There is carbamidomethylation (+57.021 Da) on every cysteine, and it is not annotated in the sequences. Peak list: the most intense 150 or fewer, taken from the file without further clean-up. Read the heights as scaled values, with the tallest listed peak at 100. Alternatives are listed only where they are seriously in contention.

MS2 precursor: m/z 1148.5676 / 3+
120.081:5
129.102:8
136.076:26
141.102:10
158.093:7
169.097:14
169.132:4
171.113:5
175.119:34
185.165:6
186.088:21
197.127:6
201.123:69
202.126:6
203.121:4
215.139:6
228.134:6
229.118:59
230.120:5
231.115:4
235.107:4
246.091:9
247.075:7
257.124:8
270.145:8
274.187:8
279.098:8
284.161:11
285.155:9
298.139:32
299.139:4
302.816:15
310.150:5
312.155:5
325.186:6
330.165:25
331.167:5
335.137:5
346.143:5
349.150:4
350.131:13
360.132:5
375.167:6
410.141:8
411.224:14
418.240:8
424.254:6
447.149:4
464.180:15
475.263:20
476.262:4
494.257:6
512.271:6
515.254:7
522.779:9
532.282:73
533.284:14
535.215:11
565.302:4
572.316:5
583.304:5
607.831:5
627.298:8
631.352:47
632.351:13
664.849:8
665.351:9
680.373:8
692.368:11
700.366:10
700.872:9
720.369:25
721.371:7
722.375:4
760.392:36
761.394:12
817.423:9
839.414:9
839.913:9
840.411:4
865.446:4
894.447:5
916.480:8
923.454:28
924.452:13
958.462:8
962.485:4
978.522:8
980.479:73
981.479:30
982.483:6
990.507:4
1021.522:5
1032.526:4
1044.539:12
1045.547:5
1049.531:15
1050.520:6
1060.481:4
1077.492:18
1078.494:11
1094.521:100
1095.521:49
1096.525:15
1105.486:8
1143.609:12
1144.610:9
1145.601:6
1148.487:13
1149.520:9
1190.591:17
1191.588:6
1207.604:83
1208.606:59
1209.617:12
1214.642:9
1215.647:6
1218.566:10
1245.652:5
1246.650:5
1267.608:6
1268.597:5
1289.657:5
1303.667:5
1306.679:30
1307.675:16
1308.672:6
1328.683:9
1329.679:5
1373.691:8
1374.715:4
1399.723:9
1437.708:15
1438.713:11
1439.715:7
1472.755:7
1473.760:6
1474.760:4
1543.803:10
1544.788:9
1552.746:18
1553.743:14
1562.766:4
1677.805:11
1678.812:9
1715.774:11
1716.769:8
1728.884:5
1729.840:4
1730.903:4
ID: DLTPAELTAHPVGAVANAYDMVINGYEVGGGSVR (0.99)
Modified residues: none | Molecular formula: C150H235N41O50S | Bond coverage: 23 of 33 | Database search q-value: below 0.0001 | Source protein: Aspartate--tRNA ligase (aspS, B4ETP3) | Residues the ladder does not order: D1-L2, P4-E6, L7-H10, P11-V12, G13-A14, N17-A18, G31-S32
Peak assignments: 136.076 = imm Y | 141.102 = PA-CO internal | 158.093 = y1-NH3 | 169.097 = PA internal | 169.132 = PV-CO internal | 171.113 = AV internal | 175.119 = y1 | 186.088 = AN internal | 197.127 = PV internal | 201.123 = a2 | 202.126 = a2 isotope | 203.121 = MV-CO internal | 215.139 = LT internal | 228.134 = IN internal | 229.118 = b2 | 230.120 = b2 isotope | 231.115 = MV internal | 235.107 = AY internal | 247.075 = DM internal | 257.124 = ANA internal | 270.145 = TPA internal | 274.187 = y2 | 279.098 = YD internal | 285.155 = VAN internal | 298.139 = PAE internal | 299.139 = PAE internal isotope | 310.150 = TAH internal | 312.155 = b3-H2O | 325.186 = PVGA internal | 330.165 = b3 | 331.167 = b3 isotope | 335.137 = NGY internal | 346.143 = DMV internal | 349.150 = NAY internal | 350.131 = AYD internal | 410.141 = YDM internal | 411.224 = PAEL internal | 418.240 = y4 | 424.254 = PVGAV internal | 464.180 = NAYD internal | 475.263 = y5 | 512.271 = PAELT internal | 515.254 = y6-NH3 | 532.282 = y6 | 533.284 = y6 isotope | 583.304 = PAELTA internal | 627.298 = b6 | 631.352 = y7 | 632.351 = y7 isotope | 760.392 = y8 | 761.394 = y8 isotope | 894.447 = b9-H2O | 923.454 = y9 | 924.452 = y9 isotope | 980.479 = y10 | 981.479 = y10 isotope | 982.483 = y10 2nd isotope | 1049.531 = b10 | 1077.492 = y11-NH3 | 1078.494 = y11-NH3 isotope | 1094.521 = y11 | 1095.521 = y11 isotope | 1096.525 = y11 2nd isotope | 1190.591 = y12-NH3 | 1191.588 = y12-NH3 isotope | 1207.604 = y12 | 1208.606 = y12 isotope | 1209.617 = y12 2nd isotope | 1245.652 = b12 | 1246.650 = b12 isotope | 1289.657 = y13-NH3 | 1306.679 = y13 | 1307.675 = y13 isotope | 1308.672 = y13 2nd isotope | 1373.691 = b14 | 1437.708 = y14 | 1438.713 = y14 isotope | 1439.715 = y14 2nd isotope | 1472.755 = b15 | 1473.760 = b15 isotope | 1474.760 = b15 2nd isotope | 1543.803 = b16 | 1552.746 = y15 | 1553.743 = y15 isotope | 1728.884 = b18

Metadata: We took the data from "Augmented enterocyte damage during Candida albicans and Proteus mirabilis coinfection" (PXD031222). Species in the dataset: Candida albicans and Proteus mirabilis HI4320. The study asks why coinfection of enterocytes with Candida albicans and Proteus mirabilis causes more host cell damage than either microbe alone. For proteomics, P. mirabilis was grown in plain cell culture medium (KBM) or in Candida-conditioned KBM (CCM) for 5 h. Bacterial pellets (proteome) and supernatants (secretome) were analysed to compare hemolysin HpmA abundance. Recorded for this sample: strain: HI4320; medium: KBM cell culture medium; treatment: none (unconditioned medium); time: 5 h. For digestion, trypsin was used. Mass spectrometer: Q Exactive HF.